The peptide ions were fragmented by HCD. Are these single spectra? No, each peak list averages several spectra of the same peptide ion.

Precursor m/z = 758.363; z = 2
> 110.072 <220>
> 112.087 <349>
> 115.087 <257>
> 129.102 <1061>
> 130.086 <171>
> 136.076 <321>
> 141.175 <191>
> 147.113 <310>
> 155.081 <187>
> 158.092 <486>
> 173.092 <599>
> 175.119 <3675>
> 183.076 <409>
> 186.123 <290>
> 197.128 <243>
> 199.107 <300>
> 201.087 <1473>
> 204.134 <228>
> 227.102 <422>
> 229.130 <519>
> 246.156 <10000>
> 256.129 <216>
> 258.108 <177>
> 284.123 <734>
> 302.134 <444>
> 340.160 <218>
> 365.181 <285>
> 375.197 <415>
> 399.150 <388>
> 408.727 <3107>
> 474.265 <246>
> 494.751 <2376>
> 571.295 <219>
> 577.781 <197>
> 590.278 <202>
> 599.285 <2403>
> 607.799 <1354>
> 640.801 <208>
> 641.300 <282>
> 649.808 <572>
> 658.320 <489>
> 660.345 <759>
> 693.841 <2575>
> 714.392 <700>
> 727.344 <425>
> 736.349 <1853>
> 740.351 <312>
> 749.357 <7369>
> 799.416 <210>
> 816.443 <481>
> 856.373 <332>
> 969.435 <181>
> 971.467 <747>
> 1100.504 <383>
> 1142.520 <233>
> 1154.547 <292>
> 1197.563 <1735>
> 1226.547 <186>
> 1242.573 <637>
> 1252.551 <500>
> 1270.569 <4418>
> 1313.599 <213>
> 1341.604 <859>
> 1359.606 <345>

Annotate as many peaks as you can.
| m/z | ion |
|---|---|
| 112.09 | immonium R-NH3 |
| 158.09 | y(1)-NH3 |
| 173.09 | a(2) |
| 175.12 | y(1) |
| 183.08 | b(2)-H2O |
| 199.11 | int(TP) |
| 201.09 | b(2) |
| 227.10 | int(PE) |
| 229.13 | y(2)-NH3 |
| 246.16 | y(2) |
| 284.12 | b(3)-H2O |
| 302.13 | b(3) |
| 375.20 | y(3) |
| 399.15 | int(PEGD) |
| 408.73 | y(6)^2 |
| 474.27 | y(4) |
| 494.75 | y(8)^2 |
| 571.30 | int(RWVE) |
| 599.29 | y(10)-NH3^2 |
| 607.80 | y(10)^2 |
| 649.81 | y(11)-NH3^2 |
| 658.32 | y(11)^2 |
| 660.35 | y(5) |
| 693.84 | y(12)^2 |
| 749.36 | p-H2O^2 |
| 799.42 | y(6)-NH3 |
| 816.44 | y(6) |
| 856.37 | b(8) |
| 971.47 | y(8)-NH3 |
| 1100.50 | y(9)-NH3 |
| 1197.56 | y(10)-NH3 |
| 1242.57 | a(11) |
| 1252.55 | b(11)-H2O |
| 1270.57 | b(11) |
| 1313.60 | a(12) |
| 1341.60 | b(12) |

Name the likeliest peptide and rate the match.
EATPEGDRWVEAR
Certainty: very high, 99%

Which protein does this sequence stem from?
Molybdopterin synthase catalytic subunit (moaE, P30749), residues 128 to 140.